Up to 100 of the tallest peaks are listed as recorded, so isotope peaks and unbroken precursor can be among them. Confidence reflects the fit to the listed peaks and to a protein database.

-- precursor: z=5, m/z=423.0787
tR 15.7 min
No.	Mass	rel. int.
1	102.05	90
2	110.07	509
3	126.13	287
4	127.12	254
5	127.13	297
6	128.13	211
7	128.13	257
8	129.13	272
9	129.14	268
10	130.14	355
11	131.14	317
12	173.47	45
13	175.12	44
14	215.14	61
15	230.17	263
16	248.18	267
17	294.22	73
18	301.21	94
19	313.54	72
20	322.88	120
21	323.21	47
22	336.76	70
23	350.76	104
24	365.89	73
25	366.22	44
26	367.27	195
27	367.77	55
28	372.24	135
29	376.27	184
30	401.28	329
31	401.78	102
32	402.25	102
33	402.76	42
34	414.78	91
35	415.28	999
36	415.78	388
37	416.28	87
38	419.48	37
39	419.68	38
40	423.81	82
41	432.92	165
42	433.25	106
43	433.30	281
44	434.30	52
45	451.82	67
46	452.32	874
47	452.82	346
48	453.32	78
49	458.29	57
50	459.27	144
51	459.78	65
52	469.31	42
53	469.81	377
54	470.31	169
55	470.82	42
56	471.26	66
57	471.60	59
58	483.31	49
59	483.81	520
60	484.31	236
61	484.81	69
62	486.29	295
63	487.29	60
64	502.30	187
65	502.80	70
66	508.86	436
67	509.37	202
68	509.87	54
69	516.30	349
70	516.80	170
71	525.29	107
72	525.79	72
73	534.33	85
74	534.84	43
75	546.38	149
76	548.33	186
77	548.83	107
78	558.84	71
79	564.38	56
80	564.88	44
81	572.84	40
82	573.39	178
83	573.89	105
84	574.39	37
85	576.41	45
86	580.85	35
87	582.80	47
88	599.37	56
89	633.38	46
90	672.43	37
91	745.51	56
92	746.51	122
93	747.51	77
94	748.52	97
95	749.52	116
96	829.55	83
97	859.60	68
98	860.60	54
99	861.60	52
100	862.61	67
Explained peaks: {"376.27": "y1", "367.27": "y2 2+", "452.32": "y4 2+", "508.86": "y5 2+", "573.39": "y6 2+", "294.22": "b1 2+", "350.76": "b2 2+", "829.55": "b3", "415.28": "b3 2+", "483.81": "b4 2+", "322.88": "b4 3+", "548.33": "b5 2+", "365.89": "b5 3+", "633.38": "b7 2+", "564.38": "y6-H2O 2+", "419.48": "precursor-H2O 5+", "419.68": "precursor-NH3 5+", "102.05": "imm(E)", "110.07": "imm(H)", "230.17": "whole tag", "126.13": "tag reporter", "127.12": "tag reporter", "127.13": "tag reporter", "128.13": "tag reporter", "128.13": "tag reporter", "129.13": "tag reporter", "129.14": "tag reporter", "130.14": "tag reporter", "131.14": "tag reporter", "323.21": "b4 3+ isotope", "366.22": "b5 3+ isotope", "367.77": "y2 2+ isotope", "415.78": "b3 2+ isotope", "416.28": "b3 2+ 2nd isotope", "452.82": "y4 2+ isotope", "453.32": "y4 2+ 2nd isotope", "484.31": "b4 2+ isotope", "484.81": "b4 2+ 2nd isotope", "509.37": "y5 2+ isotope", "509.87": "y5 2+ 2nd isotope", "548.83": "b5 2+ isotope", "564.88": "y6-H2O 2+ isotope", "573.89": "y6 2+ isotope", "574.39": "y6 2+ 2nd isotope"}
First choice: (tmt)-K(tmt)LEHELGIK(tmt)K(tmt)
Confidence: 99%
Mods: a TMT 6/10/11-plex tag on the N-terminus, a TMT 6/10/11-plex tag on K1, a TMT 6/10/11-plex tag on K9 and a TMT 6/10/11-plex tag on K10; Formula: C86[13C]16H175N19[15N]4O23; Monoisotopic mass: 2110.3649 Da; Precursor mass error: -3.7 ppm; Backbone bonds with an ion: 9 of 9; Protein's organism: Chaetomium thermophilum; Observed mass: 2110.357 Da; Order not shown by the fragments: none

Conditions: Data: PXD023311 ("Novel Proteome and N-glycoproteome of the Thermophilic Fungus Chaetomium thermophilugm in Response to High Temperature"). The sample material stems from Thermochaetoides thermophila. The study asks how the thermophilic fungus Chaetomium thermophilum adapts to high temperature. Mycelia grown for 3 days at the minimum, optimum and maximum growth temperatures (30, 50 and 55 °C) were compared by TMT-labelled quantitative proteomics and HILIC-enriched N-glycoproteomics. Digestion of the proteins employed trypsin. Instrument = Q Exactive Plus; fragmentation = HCD.